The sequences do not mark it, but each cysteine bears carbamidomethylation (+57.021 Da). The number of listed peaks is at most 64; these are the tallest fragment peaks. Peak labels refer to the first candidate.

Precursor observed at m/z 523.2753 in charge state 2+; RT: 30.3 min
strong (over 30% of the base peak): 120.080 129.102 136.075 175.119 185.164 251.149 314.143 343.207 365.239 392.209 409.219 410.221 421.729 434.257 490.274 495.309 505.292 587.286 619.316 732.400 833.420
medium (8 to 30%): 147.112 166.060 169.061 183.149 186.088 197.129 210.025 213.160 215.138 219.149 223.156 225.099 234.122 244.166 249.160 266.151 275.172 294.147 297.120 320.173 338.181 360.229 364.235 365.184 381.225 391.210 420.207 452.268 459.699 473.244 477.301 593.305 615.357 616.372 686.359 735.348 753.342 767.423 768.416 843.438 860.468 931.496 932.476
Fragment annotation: y1 +R (175.119), y3 +PA (343.207), y4 +F (490.274), y5 +E (619.316), y6 +L (732.400), y7 +Q (860.468), b2 +AN (186.088), b3 +Q (314.143), y4-NH3 (473.244), y7-NH3 (843.438), y7-H2O^2 (421.729), b2-NH3 (169.061), b3-NH3 (297.120), b4-H2O (409.219), immonium F (120.080)
Top hit: ANQLEFPAR
Assignment confidence: very strong, 99%
Modified residues: none | Chemical formula: C46H72N14O14 | Calculated monoisotopic mass: 1044.5352 Da | Precursor mass error: +0.8 ppm | Share of listed intensity explained: 30% | Bond coverage: 6 of 8 | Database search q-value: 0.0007 | Organism: Caenorhabditis elegans | Neutral mass: 1044.536 Da | Order not shown by the fragments: A1-N2, P7-A8

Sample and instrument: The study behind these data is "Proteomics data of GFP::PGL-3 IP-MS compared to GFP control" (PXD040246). Source organism: Caenorhabditis elegans. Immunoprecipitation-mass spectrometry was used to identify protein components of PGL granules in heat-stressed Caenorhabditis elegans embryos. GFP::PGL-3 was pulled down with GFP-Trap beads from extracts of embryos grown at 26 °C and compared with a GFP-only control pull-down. Sample details: material: embryos; treatment: heat stress (26 °C); extract: GFP-Trap immunoprecipitation. Digestion protease: trypsin. For these measurements the instrument was Orbitrap Exploris 480 and fragmentation was done by HCD.